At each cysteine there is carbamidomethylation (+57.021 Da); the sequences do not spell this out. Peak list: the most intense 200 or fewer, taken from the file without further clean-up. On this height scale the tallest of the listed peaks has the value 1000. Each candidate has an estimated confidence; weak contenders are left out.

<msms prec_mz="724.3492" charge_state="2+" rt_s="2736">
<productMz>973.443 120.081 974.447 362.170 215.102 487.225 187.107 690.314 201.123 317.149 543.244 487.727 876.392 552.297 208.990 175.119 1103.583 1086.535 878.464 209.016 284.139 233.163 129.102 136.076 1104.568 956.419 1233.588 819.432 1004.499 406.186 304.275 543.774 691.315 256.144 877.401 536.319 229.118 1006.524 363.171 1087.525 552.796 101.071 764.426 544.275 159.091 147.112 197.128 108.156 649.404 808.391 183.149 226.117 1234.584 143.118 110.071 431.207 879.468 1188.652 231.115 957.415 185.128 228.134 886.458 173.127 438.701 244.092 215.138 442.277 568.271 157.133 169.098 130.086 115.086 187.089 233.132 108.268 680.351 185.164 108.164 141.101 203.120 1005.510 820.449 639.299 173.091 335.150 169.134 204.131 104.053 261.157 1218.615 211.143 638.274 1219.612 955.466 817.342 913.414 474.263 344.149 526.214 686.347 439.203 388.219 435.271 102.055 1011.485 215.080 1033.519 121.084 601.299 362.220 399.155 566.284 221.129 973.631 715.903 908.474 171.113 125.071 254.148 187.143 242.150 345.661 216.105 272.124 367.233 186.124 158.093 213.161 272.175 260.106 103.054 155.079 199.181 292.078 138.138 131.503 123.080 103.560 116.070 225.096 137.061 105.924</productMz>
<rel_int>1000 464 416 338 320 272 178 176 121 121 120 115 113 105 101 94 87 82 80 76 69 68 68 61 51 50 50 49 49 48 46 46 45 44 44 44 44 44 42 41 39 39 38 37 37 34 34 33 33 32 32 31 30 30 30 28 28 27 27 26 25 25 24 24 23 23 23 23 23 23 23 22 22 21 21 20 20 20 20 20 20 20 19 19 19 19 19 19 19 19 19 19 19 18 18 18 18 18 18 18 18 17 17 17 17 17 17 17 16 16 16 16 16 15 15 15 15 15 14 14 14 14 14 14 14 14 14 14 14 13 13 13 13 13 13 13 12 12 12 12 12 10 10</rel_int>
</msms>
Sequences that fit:
* DVFLPWFHACR, almost certain, 99%
Calculated monoisotopic mass: 1446.6867 Da
Precursor error: -2.0 ppm
Bonds covered: 9 of 10
Protein: isoleucine--tRNA ligase (TGGT1_207640, S7UJP0)
Observed mass: 1446.684 Da
Peaks accounted for:
ion	m/z
y1	175.119
y2	335.150
y3	406.186
y4	543.244
y5	690.314
y5^2	345.661
y6	876.392
y6^2	438.701
y7	973.443
y7^2	487.225
y8	1086.535
y9	1233.588
b2	215.102
b3	362.170
y1-NH3	158.093
y4-NH3	526.214
y7-NH3	956.419
a2	187.107
internal-LP-CO	183.149
internal-LP	211.143
internal-FL-CO	233.163
internal-PW-CO	256.144
internal-FL	261.157
internal-PW	284.139
internal-PWF	431.207
internal-PWFHA	639.299
immonium H	110.071
immonium F	120.081
immonium W	159.091
immonium F+i	121.084
b2+i	216.105
b3+i	363.171
y6^2+i	439.203
y7^2+i	487.727
y5+i	691.315
y6+i	877.401
y7-NH3+i	957.415
y7+i	974.447
y9+i	1234.584

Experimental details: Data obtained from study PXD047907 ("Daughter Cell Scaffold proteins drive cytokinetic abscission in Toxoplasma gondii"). Sample organism: Toxoplasma gondii GT1. Experimental condition: material: tachyzoites. The protease here was trypsin. The measurements were made on Q Exactive.